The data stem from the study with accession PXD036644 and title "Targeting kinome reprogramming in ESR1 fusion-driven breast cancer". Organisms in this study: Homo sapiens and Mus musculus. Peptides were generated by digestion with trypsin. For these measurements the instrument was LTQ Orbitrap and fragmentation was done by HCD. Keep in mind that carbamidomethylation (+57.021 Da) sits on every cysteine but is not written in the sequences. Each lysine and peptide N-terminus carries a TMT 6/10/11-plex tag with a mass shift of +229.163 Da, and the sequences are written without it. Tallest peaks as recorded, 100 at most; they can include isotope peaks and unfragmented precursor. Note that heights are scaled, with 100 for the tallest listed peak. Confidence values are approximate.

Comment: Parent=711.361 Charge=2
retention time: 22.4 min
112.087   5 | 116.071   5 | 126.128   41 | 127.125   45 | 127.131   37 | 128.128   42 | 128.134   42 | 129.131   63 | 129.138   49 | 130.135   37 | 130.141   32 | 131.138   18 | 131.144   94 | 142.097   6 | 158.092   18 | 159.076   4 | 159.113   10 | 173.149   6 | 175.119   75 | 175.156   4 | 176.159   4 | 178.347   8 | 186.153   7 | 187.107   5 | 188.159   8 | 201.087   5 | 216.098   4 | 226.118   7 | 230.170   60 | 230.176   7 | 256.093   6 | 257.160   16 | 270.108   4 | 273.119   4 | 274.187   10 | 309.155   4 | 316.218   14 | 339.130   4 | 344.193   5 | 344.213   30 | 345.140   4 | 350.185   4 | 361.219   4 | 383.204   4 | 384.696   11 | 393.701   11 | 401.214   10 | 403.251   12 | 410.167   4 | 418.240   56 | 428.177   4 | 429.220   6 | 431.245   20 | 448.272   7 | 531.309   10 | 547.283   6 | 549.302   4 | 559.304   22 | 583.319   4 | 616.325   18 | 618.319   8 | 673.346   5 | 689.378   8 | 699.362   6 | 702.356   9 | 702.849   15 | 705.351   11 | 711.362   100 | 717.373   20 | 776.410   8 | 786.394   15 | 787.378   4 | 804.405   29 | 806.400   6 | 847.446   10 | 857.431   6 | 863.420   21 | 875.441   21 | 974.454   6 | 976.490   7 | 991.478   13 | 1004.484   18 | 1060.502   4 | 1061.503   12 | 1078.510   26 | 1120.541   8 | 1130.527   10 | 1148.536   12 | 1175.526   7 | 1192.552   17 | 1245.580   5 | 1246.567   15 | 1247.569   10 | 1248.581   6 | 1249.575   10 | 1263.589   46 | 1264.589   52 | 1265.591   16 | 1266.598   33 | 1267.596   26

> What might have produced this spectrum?
NSQGTSAEGSVR (very strong, 99%)

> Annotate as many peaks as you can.
711.362 = precursor++ | 131.144 = reporter | 175.119 = y(1)+ | 129.131 = reporter | 230.170 = tag ion | 418.240 = y(4)+ | 129.138 = reporter | 127.125 = reporter | 128.128 = reporter | 128.134 = reporter | 126.128 = reporter | 127.131 = reporter | 130.135 = reporter | 130.141 = reporter | 344.213 = b(1)+ | 804.405 = b(6)+ | 1078.510 = y(11)+ | 559.304 = b(3)+ | 863.420 = y(9)+ | 875.441 = b(7)+ | 717.373 = b(5)+ | 431.245 = b(2)+ | 1004.484 = b(8)+ | 616.325 = b(4)+ | 131.138 = reporter | 158.092 = y(1)-NH3+ | 257.160 = y(2)-NH3+ | 786.394 = b(6)-H2O+ | 702.849 = precursor-NH3++ | 316.218 = a(1)+ | 991.478 = y(10)+ | 1061.503 = b(9)+ | 403.251 = a(2)+ | 1148.536 = b(10)+ | 705.351 = y(7)+ | 1130.527 = b(10)-H2O+ | 401.214 = y(4)-NH3+ | 531.309 = a(3)+ | 847.446 = a(7)+ | 159.113 = int. SV-CO | 274.187 = y(2)+ | 702.356 = precursor-H2O++ | 776.410 = a(6)+ | 1120.541 = a(10)+ | 689.378 = a(5)+ | 618.319 = y(6)+ | 976.490 = a(8)+ | 974.454 = y(10)-NH3+ | 806.400 = y(8)+ | 547.283 = y(5)+ | 857.431 = b(7)-H2O+ | 699.362 = b(5)-H2O+ | 112.087 = imm(R-NH3) | 201.087 = int. AE | 344.193 = y(3)-NH3+ | 187.107 = int. SV | 1060.502 = y(11)-H2O+ | 361.219 = y(3)+ | 159.076 = int. GT | 345.140 = int. SAEG | 787.378 = b(6)-NH3+ | 216.098 = int. SQ | 273.119 = int. SQG

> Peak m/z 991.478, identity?
The annotation at m/z 991.478 is y(10)+, which stands for the last 10 residues (QGTSAEGSVR), charge 1+.

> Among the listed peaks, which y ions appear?
y1, y2, y3, y4, y5, y6, y7, y8, y9, y10 and y11.